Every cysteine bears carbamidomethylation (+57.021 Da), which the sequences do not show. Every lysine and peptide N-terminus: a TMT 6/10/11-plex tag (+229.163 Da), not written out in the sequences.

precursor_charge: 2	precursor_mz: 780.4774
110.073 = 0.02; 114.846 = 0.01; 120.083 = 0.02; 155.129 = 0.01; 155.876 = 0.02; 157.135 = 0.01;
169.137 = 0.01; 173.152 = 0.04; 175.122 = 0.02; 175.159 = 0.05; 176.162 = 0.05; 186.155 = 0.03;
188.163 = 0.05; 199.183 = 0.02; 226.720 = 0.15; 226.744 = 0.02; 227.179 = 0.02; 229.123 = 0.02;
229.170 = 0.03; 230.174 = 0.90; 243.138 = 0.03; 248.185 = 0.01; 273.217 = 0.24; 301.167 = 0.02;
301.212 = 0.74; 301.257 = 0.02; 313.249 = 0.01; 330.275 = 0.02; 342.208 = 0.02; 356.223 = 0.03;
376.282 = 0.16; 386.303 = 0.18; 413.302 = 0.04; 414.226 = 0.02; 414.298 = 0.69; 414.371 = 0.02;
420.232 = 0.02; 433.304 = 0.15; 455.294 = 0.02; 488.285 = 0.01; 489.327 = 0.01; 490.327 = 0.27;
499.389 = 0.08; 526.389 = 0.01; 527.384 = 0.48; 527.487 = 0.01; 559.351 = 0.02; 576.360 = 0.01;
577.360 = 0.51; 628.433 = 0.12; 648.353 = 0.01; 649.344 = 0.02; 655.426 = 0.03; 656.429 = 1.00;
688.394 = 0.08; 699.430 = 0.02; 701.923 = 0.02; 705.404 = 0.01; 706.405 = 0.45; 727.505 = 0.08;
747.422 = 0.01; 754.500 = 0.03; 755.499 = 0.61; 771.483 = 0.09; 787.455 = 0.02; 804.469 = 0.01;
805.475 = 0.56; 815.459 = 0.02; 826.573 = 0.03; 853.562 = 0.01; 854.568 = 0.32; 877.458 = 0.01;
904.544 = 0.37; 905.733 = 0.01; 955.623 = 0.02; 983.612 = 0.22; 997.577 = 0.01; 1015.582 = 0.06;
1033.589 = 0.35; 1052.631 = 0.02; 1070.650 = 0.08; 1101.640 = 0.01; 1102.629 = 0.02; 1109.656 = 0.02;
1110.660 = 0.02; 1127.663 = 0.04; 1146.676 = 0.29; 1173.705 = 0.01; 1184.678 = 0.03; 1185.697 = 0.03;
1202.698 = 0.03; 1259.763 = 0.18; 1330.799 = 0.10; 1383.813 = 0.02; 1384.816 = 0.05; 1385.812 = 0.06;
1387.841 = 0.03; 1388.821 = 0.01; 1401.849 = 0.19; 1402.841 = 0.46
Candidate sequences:
1. ALLEVVESGGK | 90%
PTMs: only the fixed ones; Formula: C64[13C]8H124N14[15N]2O21; Theoretical neutral mass: 1558.9336 Da; Mass error: +4.3 ppm; Share of listed intensity explained: 82%; Backbone bonds with an ion: 10 of 10; Observed mass: 1558.940 Da
Ions assigned: 656.43: b4, 230.17: tag ion, 301.21: b1, 414.30: b2, 755.50: b5, 805.48: y6, 577.36: y4, 527.38: b3, 706.41: y5, 904.54: y7, 1033.59: y8, 854.57: b6, 1146.68: y9, 490.33: y3, 273.22: a1, 983.61: b7, 386.30: a2, 1259.76: y10, 376.28: y1, 433.30: y2, 628.43: a4, 771.48: precursor-H2O 2+, 1070.65: b8, 499.39: a3, 727.51: a5, 688.39: y5-H2O, 1015.58: y8-H2O, 1127.66: b9, 826.57: a6, 243.14: internal LE, 356.22: internal LLE, 342.21: internal LEV, 227.18: internal LL, 1052.63: b8-H2O, 455.29: internal LLEV, 229.12: internal EV, 1110.66: b9-H2O M+1, 955.62: a7, 559.35: y4-H2O, 1109.66: b9-H2O, 199.18: internal LL-CO

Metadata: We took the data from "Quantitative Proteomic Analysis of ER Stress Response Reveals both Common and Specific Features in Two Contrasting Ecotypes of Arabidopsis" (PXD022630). Sample source (organism): Arabidopsis thaliana. Protein digestion was performed with trypsin. The fragmentation method was HCD, and the measurements were made on Q Exactive.